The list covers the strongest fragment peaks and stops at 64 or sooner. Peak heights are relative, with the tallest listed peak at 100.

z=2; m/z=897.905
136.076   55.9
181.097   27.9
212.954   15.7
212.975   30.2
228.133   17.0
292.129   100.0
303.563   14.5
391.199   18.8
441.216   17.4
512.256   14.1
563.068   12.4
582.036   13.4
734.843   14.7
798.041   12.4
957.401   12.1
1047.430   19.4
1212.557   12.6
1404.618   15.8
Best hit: YQVQTQENYEAFM[Oxidation]K
Probability correct: 90%
Other contenders: nothing close
Intensity explained: 64% | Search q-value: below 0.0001 | Protein match: Fatty acid-binding protein, liver (FABP1, P80425) | Location: 7-20 | Organism: Bos taurus | Precursor neutral mass: 1793.795 Da
Interpreted peaks: {"y3": 441.216, "y4": 512.256, "y8": 1047.430, "y11": 1404.618, "b2": 292.129, "b3": 391.199, "y10-CH4SO": 1212.557, "internal QV": 228.133, "immonium Y": 136.076}

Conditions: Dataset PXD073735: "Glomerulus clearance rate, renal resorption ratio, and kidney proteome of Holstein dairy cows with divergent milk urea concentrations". Species of origin: Bos taurus. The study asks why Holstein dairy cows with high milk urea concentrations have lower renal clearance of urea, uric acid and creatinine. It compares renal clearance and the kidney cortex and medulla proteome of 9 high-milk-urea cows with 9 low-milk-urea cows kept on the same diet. Experimental condition: strain: German Holstein; material: kidney cortex and medulla; medium: total mixed ration, 15% crude protein. The protein sample was treated with trypsin for digestion. The mass spectrometer used for acquisition was Q Exactive HF.